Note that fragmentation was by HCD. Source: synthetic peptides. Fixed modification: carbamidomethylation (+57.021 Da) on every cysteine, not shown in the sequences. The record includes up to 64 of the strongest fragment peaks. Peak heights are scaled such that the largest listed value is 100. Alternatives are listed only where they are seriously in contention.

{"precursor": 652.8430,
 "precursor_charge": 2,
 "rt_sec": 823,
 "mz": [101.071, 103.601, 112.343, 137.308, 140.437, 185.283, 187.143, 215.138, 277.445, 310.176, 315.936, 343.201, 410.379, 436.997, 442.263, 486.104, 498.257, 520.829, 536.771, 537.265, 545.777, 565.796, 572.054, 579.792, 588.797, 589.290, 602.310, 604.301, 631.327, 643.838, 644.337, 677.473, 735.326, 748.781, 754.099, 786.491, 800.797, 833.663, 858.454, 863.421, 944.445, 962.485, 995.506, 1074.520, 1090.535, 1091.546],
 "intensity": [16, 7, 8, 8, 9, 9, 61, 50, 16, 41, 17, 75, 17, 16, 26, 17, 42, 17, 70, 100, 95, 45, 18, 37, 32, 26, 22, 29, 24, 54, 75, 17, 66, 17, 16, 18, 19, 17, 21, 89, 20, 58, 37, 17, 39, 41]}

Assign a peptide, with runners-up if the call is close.
TLQVKCQHYK
ID confidence: firm, 99%
Competing matches: none found

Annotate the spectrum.
101.071 = imm Q, 187.143 = a2, 215.138 = b2, 310.176 = y2, 343.201 = b3, 442.263 = b4, 498.257 = b8 2+, 537.265 = y8-NH3 2+, 545.777 = y8 2+, 579.792 = b9 2+, 602.310 = y9 2+, 643.838 = precursor-H2O 2+, 644.337 = precursor-NH3 2+, 735.326 = y5, 858.454 = b7, 863.421 = y6, 962.485 = y7, 995.506 = b8, 1090.535 = y8, 1091.546 = y8 isotope

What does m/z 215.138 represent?
The ion b2 gives the peak at m/z 215.138; it corresponds to the first 2 residues (TL), charge 1+.

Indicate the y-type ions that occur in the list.
y2, y5, y6, y7, y8 and y9.